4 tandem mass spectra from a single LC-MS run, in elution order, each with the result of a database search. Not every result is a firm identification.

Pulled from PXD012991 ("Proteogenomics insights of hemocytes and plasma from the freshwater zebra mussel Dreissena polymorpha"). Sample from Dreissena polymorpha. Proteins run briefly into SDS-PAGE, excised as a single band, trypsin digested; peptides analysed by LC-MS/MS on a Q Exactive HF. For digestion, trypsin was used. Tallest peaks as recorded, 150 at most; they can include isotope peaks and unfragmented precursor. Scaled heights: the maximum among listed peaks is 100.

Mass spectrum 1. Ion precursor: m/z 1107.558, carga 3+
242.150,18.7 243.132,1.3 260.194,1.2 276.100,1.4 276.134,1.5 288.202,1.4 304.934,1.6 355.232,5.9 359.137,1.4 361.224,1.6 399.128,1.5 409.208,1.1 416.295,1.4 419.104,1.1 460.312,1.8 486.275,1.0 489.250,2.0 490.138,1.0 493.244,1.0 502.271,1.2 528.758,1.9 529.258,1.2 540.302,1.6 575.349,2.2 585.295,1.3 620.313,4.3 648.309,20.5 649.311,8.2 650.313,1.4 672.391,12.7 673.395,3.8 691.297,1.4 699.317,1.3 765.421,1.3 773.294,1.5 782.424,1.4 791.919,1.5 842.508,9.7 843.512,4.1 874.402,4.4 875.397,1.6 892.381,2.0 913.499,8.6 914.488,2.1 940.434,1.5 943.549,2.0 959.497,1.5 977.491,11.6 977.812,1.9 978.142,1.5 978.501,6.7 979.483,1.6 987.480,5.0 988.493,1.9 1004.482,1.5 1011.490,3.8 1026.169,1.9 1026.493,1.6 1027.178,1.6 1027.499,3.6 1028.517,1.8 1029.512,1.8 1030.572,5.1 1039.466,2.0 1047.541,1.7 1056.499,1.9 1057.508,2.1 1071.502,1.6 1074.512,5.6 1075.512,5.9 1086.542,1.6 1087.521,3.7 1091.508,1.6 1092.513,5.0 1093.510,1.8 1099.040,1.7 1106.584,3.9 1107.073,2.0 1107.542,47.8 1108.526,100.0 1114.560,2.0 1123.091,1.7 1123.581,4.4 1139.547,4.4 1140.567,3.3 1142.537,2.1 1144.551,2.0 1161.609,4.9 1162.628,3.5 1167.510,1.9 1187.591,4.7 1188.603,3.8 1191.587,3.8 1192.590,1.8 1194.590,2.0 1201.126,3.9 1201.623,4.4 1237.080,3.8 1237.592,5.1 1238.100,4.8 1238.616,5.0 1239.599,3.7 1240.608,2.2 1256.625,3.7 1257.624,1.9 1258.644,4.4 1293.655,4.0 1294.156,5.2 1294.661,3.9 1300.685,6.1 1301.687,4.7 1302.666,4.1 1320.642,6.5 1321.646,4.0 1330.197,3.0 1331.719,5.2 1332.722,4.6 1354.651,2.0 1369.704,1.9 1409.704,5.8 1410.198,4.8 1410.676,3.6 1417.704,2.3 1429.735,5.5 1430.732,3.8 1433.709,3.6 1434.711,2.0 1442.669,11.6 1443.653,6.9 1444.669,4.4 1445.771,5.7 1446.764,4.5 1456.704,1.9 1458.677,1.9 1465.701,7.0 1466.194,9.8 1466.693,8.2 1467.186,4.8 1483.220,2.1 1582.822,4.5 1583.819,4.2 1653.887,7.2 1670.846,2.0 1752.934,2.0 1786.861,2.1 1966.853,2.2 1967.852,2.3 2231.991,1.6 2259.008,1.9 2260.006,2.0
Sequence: RDNYVPEISLLEQNDVIEVDPDTKEM(ox)LK with an M+2 precursor, probability 0.98
Annotation: 648.31 = b(5); 977.49 = y(8); 913.50 = y(8)-CH4SO; 649.31 = b(5) iso1; 978.50 = y(8) iso1; 1320.64 = y(11); 1300.69 = b(11); 1075.51 = b(9) iso1; 1074.51 = b(9); 1429.74 = b(12); 1092.51 = y(9); 987.48 = b(8); 1187.59 = b(10); 1301.69 = b(11) iso1; 874.40 = b(7); 620.31 = a(5); 1583.82 = y(14)-CH4SO; 1321.65 = y(11) iso1; 1191.59 = y(10); 1430.73 = b(12) iso1; 1188.60 = b(10) iso1; 1256.63 = y(11)-CH4SO; 1433.71 = y(12); 1786.86 = b(15); 1057.51 = b(9)-NH3; 489.25 = y(8)(2+); 1434.71 = y(12) iso1; 1114.56 = y(19)-NH3(2+); 1456.70 = b(25)(2+); 1056.50 = b(9)-H2O; 1257.62 = y(11)-CH4SO iso1; 528.76 = b(9)-H2O(2+); 1093.51 = y(9) iso1; 1192.59 = y(10) iso1; 1029.51 = y(9)-CH4SO iso1; 1028.52 = y(9)-CH4SO; 540.30 = PEISL internal; 875.40 = b(7) iso1; 959.50 = y(8)-H2O; 650.31 = b(5) iso2; 585.30 = b(10)-H2O(2+); 765.42 = y(6); 529.26 = b(9)-H2O(2+) iso1; 260.19 = y(2)

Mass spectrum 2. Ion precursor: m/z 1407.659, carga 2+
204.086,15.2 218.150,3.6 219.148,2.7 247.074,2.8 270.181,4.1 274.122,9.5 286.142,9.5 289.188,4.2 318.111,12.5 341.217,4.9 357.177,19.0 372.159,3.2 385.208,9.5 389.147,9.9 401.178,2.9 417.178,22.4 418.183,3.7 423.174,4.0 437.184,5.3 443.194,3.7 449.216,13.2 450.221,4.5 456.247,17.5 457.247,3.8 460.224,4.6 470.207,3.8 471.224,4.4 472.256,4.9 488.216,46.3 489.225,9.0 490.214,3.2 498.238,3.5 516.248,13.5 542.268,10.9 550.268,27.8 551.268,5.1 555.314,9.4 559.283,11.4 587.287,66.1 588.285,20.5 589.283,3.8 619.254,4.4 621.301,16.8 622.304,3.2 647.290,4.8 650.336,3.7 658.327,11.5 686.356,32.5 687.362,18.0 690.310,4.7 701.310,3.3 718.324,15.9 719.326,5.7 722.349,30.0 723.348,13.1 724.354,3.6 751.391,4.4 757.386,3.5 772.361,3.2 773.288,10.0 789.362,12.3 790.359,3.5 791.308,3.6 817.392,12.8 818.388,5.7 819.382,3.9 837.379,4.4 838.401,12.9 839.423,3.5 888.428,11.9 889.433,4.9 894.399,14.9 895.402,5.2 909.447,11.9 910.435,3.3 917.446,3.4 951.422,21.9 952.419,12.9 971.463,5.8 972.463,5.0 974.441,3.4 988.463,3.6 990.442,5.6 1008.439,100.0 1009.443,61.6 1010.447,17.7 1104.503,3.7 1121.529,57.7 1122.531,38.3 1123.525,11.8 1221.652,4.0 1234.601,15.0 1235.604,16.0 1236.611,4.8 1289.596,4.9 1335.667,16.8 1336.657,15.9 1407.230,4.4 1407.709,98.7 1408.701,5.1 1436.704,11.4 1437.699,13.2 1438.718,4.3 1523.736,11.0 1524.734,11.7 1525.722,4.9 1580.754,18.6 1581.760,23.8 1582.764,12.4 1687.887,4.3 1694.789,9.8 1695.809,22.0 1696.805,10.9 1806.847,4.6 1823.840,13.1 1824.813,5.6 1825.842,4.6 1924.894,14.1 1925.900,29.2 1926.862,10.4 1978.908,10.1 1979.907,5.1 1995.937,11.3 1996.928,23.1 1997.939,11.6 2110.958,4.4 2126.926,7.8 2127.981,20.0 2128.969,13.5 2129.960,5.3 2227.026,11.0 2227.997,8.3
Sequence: AVMDAVVMATEN(deam)GSTTIIGGGDTATC(cam)AAK with an M+1 precursor, probability 0.85 / AVMDAVVMATENGSTTIIGGGDTATC(cam)AAK with an M+2 precursor, probability 0.05
Annotation for the first candidate: 1008.44 = y(11); 587.29 = b(6); 1009.44 = y(11) iso1; 1121.53 = y(12); 488.22 = b(5); 1122.53 = y(12) iso1; 686.36 = b(7); 722.35 = y(7); 1925.90 = y(20); 550.27 = y(5); 1581.76 = y(17) iso1; 1996.93 = y(21); 417.18 = b(4); 1695.81 = y(18); 951.42 = y(10); 588.29 = b(6) iso1; 2127.98 = y(22); 1580.75 = y(17); 687.36 = b(7) iso1; 1010.45 = y(11) iso2; 1335.67 = y(14); 621.30 = y(6); 1235.60 = y(13) iso1; 1234.60 = y(13); 894.40 = y(9); 2128.97 = y(22) iso1; 449.22 = y(4); 1437.70 = y(15) iso1; 723.35 = y(7) iso1; 952.42 = y(10) iso1; 817.39 = b(8); 318.11 = MDA internal; 1582.76 = y(17) iso2; 888.43 = b(9); 1123.53 = y(12) iso2; 1524.73 = y(16) iso1; 1997.94 = y(21) iso1; 1436.70 = y(15); 2227.03 = y(23); 1523.74 = y(16); 1696.81 = y(18) iso1; 1978.91 = y(21)-H2O; 385.21 = DAVV internal; 286.14 = DAV internal; 971.46 = b(10)-H2O; 818.39 = b(8) iso1; 1824.81 = y(19); 990.44 = y(11)-H2O; 2129.96 = y(22) iso2; 895.40 = y(9) iso1; 1979.91 = y(21)-H2O iso1; 551.27 = y(5) iso1; 972.46 = b(10)-H2O iso1; 341.22 = IIGG internal; 889.43 = b(9) iso1; 1236.61 = y(13) iso2; 460.22 = a(5); 1806.85 = y(19)-H2O; 450.22 = y(4) iso1; 2110.96 = y(22)-NH3; 837.38 = y(8); 289.19 = y(3); 270.18 = AVV internal; 470.21 = b(5)-H2O; 1104.50 = y(12)-NH3; 418.18 = b(4) iso1; 724.35 = y(7) iso2; 218.15 = y(2); 622.30 = y(6) iso1; 247.07 = MD internal

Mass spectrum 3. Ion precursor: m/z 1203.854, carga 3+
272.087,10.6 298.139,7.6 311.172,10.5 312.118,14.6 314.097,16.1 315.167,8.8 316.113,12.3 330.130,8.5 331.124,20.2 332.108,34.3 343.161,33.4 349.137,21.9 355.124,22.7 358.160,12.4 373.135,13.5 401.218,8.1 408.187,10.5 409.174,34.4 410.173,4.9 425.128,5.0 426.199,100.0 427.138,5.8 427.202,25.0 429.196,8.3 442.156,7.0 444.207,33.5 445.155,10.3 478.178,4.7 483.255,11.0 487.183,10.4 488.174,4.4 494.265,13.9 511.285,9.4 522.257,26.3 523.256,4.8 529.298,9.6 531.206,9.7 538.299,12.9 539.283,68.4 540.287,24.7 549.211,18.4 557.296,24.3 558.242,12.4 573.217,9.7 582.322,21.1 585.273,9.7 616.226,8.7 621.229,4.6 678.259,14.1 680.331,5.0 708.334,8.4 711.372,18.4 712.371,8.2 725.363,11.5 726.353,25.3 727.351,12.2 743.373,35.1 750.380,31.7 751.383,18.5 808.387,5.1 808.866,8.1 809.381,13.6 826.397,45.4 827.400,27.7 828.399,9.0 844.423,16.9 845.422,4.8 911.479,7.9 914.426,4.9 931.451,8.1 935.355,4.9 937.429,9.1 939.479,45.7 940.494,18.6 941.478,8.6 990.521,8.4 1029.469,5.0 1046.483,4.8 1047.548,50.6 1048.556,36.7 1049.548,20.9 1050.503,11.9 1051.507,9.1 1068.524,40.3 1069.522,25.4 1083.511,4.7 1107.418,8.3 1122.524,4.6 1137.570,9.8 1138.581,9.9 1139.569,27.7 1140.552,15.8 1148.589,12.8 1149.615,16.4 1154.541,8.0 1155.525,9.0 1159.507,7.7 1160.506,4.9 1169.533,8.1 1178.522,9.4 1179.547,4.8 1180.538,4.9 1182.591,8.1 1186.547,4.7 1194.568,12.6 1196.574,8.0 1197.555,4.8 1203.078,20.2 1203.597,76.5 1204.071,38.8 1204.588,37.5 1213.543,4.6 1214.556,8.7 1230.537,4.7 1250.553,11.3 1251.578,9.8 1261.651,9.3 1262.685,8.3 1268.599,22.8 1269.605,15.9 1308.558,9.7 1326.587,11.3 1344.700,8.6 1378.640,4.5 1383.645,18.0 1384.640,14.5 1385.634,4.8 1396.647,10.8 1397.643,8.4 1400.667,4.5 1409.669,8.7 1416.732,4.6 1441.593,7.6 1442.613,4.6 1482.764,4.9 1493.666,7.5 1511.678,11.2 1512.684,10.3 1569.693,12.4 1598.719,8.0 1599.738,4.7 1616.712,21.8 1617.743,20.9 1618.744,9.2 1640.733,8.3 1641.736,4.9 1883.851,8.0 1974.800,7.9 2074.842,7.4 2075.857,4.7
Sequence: DNLTLWTSDMAQDGDAEQPKEQVEDIEAEDQS with an M+2 precursor, probability 0.60 / DNLTLWTSDMAQ(deam)DGDAEQPKEQVEDIEAEDQS with an M+1 precursor, probability 0.15 / DNLTLWTSDMAQDGDAEQ(deam)PKEQVEDIEAEDQS with an M+1 precursor, probability 0.15
Annotation for the first candidate: 426.20 = b(4)-H2O; 539.28 = b(5)-H2O; 826.40 = b(7)-H2O; 743.37 = b(6); 332.11 = y(3)-NH3; 444.21 = b(4); 343.16 = b(3); 827.40 = b(7)-H2O iso1; 726.35 = b(6)-NH3; 427.20 = b(4)-H2O iso1; 540.29 = b(5)-H2O iso1; 557.30 = b(5); 355.12 = EDQ-H2O internal; 349.14 = y(3); 1616.71 = y(14); 582.32 = PKEQV internal; 331.12 = y(3)-H2O; 711.37 = PKEQVE internal; 549.21 = y(5); 844.42 = b(7); 312.12 = EAE-H2O internal; 678.26 = y(6); 373.14 = EDQ internal; 358.16 = EDI internal; 316.11 = DAE internal; 727.35 = b(6)-NH3 iso1; 725.36 = b(6)-H2O; 483.26 = EQPK internal; 445.16 = EAED internal; 531.21 = y(5)-H2O; 529.30 = a(5); 937.43 = y(16)(2+); 828.40 = b(7)-H2O iso2; 315.17 = a(3); 330.13 = EAE internal; 429.20 = DIEA internal; 712.37 = PKEQVE internal iso1; 401.22 = TLW internal; 808.87 = y(14)(2+); 931.45 = b(8); 1598.72 = y(14)-H2O; 1974.80 = b(18)-NH3; 1159.51 = b(10)-H2O; 1029.47 = b(9)-NH3; 914.43 = b(8)-NH3; 1160.51 = b(10)-H2O iso1; 845.42 = b(7) iso1; 1046.48 = b(9); 478.18 = y(4); 1230.54 = b(11)-H2O

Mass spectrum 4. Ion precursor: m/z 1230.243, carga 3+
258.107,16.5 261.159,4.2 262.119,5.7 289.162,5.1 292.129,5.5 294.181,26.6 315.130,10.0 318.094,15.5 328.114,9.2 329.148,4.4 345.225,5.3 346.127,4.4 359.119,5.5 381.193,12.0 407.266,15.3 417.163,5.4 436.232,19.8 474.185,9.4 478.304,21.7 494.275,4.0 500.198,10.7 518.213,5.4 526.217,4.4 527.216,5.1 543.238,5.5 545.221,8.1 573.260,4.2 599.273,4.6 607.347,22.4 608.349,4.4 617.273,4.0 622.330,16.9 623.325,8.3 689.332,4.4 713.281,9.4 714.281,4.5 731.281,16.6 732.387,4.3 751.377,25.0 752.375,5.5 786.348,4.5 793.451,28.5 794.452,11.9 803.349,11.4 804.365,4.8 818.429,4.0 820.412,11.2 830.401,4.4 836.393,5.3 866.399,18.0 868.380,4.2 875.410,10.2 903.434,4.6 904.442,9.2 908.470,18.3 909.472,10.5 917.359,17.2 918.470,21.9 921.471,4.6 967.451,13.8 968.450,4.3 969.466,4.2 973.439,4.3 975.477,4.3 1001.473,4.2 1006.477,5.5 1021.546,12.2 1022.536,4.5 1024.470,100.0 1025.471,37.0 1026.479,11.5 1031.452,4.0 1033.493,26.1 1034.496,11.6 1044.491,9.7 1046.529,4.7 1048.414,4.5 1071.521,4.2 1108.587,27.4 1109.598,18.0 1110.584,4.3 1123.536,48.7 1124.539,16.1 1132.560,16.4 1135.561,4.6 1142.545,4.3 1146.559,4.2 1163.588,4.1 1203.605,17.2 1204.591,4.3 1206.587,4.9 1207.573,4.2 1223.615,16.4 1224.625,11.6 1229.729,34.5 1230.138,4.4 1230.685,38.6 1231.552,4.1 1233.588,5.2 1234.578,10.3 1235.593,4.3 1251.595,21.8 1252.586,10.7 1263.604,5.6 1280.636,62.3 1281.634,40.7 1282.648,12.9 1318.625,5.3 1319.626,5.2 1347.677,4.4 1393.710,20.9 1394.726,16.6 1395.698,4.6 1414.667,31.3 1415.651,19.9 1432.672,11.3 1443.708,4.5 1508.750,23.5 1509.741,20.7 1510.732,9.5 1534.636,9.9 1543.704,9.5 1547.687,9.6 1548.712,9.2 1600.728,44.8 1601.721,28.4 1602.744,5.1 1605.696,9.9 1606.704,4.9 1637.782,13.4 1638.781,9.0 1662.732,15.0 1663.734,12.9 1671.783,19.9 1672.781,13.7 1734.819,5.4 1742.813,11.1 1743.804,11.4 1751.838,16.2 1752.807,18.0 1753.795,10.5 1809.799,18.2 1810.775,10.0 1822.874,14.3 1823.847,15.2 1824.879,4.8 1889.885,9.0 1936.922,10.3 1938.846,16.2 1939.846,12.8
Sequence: DTEQADAWMTKQEAFLANEDLGDSLDSVEALFK with an M+1 precursor, probability 0.98
Annotation: 1280.64 = y(12); 1281.63 = y(12) iso1; 793.45 = y(7); 1108.59 = y(10); 294.18 = y(2); 1033.49 = y(19)-NH3(2+); 1508.75 = y(14); 607.35 = y(5); 478.30 = y(4); 1393.71 = y(13); 1509.74 = y(14) iso1; 1671.78 = y(30)(2+); 908.47 = y(8); 1109.60 = y(10) iso1; 917.36 = b(8); 731.28 = b(7); 258.11 = ADA internal; 1223.62 = y(11); 1751.84 = y(16); 407.27 = y(3); 1822.87 = y(17); 1637.78 = y(15); 1282.65 = y(12) iso2; 1021.55 = y(9); 794.45 = y(7) iso1; 1224.63 = y(11) iso1; 803.35 = b(14)(2+); 909.47 = y(8) iso1; 315.13 = QAD internal; 1605.70 = b(14); 1534.64 = b(13); 713.28 = b(7)-H2O; 474.19 = b(4); 328.11 = b(3)-H2O; 1638.78 = y(15) iso1; 545.22 = b(5); 1263.60 = y(12)-NH3; 359.12 = NED internal; 1734.82 = y(16)-NH3; 527.22 = b(5)-H2O; 1206.59 = y(11)-NH3; 1606.70 = b(14) iso1; 903.43 = y(17)-NH3(2+); 1048.41 = b(9); 714.28 = b(7)-H2O iso1; 346.13 = b(3); 329.15 = EQA internal; 608.35 = y(5) iso1; 868.38 = b(15)-NH3(2+)